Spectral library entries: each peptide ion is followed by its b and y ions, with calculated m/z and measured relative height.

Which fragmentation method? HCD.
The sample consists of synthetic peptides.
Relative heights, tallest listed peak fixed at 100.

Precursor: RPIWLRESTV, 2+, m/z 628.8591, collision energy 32
118.086	6	y1
219.134	18	y2
254.161	9	b2
367.245	9	b3
411.758	18	b6^2+
476.280	15	b7^2+
502.282	6	y8^2+
519.796	6	b8^2+
550.809	12	y9^2+
553.325	15	b4
570.320	30	b9^2+
591.310	6	y5
666.409	18	b5
704.394	9	y6
890.473	27	y7
1003.557	21	y8
1100.610	100	y9

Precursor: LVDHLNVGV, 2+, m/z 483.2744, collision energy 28
118.086	50	y1
175.108	74	y2
213.160	8	b2
233.126	2	b4^2+
274.176	8	y3
346.690	20	b6^2+
396.224	7	b7^2+
424.735	5	b8^2+
426.732	2	y8^2+
465.246	13	b4
578.330	19	b5
692.373	100	b6
753.389	11	y7
791.441	56	b7
848.462	59	b8
852.457	8	y8

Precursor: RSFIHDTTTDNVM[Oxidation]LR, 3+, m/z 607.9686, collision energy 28
175.119	9	y1
321.180	36	b5^2+
378.693	100	b6^2+
391.209	5	b3
429.217	64	b7^2+
435.238	9	y3
479.741	18	b8^2+
504.293	50	b4
530.265	5	b9^2+
534.307	5	y4
587.778	27	b10^2+
641.352	23	b5
644.799	18	b11^2+
648.350	27	y5
659.806	9	y11^2+
694.334	5	b12^2+
756.379	9	b6
763.377	32	y6
864.424	41	y7
965.472	32	y8
1066.520	18	y9
1181.547	14	y10

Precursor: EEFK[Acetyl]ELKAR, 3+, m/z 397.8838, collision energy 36
175.119	38	y1
187.629	2	y3^2+
244.171	10	y4^2+
246.156	56	y2
308.692	2	y5^2+
374.251	56	y3
393.745	49	y6^2+
467.279	12	y7^2+
487.335	71	y4
616.378	100	y5
786.483	26	y6

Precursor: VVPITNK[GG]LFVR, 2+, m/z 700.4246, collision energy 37
175.119	16	y1
199.144	6	b2
274.187	6	y2
421.256	10	y3
496.288	2	y7^2+
534.340	13	y4
552.830	3	y8^2+
601.356	21	y9^2+
776.478	9	y5
890.521	23	y6
991.568	100	y7
1104.652	20	y8
1201.705	49	y9